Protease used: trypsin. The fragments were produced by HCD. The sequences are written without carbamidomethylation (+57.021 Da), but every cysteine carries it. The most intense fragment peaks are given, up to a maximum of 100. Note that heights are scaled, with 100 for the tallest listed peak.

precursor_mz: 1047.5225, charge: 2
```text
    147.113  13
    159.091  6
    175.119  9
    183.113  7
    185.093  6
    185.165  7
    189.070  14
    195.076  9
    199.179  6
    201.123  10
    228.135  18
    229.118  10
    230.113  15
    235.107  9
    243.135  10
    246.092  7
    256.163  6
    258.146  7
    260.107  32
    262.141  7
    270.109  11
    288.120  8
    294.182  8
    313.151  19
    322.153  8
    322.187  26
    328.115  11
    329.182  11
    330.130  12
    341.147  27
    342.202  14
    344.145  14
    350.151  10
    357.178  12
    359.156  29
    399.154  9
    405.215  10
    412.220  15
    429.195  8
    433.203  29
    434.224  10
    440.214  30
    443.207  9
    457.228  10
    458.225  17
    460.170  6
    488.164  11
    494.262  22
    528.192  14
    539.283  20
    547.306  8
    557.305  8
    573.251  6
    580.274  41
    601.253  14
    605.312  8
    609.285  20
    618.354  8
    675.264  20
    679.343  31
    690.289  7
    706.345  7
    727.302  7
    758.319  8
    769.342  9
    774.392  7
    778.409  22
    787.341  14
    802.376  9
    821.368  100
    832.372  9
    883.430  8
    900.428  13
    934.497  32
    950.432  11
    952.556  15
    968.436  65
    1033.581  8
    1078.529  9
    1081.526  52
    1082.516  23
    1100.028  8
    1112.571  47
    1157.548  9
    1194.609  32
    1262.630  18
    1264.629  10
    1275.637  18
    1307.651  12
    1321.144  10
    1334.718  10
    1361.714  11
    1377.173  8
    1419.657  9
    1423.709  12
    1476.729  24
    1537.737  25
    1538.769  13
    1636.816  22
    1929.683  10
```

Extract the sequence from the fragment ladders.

Taking the precursor at m/z 1047.5225 with its charge of 2+, we get a neutral mass of 2093.030 Da.

Here is the y series, read from the C-terminus and starting from water plus a proton (19.018):
y1 147.113: +128.095 = K
y2 294.182: +147.069 = F
y4 494.262: +200.080 = possibly A + E
y5 609.285: +115.023 = D
y7 821.368: +212.083 = possibly D + P
y8 968.436: +147.068 = F
y9 1081.526: +113.090 = L/I
y10 1194.609: +113.083 = L/I
y? 1537.737: +343.128 = an open gap
y? 1636.816: +99.079 = V
Delta mass, final y ion to intact peptide (MH+): 457.22 = an open gap

b series, read from the N-terminus, beginning at a proton (1.007):
b? 288.120: +287.113 = possibly T + W
b? 359.156: +71.036 = A
b? 458.225: +99.069 = V
b? 787.341: +329.116 = an open gap
b? 900.428: +113.087 = L/I

The complement of y 1537.737 lies 230.03 from b 787.341: an open gap

Putting the steps together: [gap 287.113]AVV[gap 230.03]LLLF[gap 212.083]D[gap 200.080]FK. This is not a full sequence. Each L may be isoleucine.

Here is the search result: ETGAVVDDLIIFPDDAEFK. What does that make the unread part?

- ETG: calculated 287.112, observed 287.113
- DD: calculated 230.054, observed 230.03
- PD: calculated 212.080, observed 212.083
- AE: calculated 200.080, observed 200.080
Calculated mass 2093.020 Da; observed 2093.030 Da.

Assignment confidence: high
Annotated peaks: 821.37 is y7, 968.44 is y8, 1081.53 is y9, 1194.61 is y10, 440.21 is b5-H2O, 359.16 is b4, 341.15 is b4-H2O, 1537.74 is y13, 494.26 is y4, 1636.82 is y14, 609.29 is y5, 675.26 is internal PDDAEF, 539.28 is b6-H2O, 228.14 is internal GAV, 458.23 is b5, 230.11 is internal TGA, 344.15 is internal DDL, 528.19 is internal PDDAE, 787.34 is b8, 342.20 is internal DLI, 147.11 is y1, 900.43 is b9, 330.13 is internal VDD, 950.43 is y8-H2O, 270.11 is b3-H2O, 329.18 is internal TGAV, 328.12 is internal PDD, 457.23 is internal DDLI, 405.22 is y3-H2O, 769.34 is b8-H2O, 399.15 is internal PDDA, 294.18 is y2, 288.12 is b3, 429.20 is internal VVDD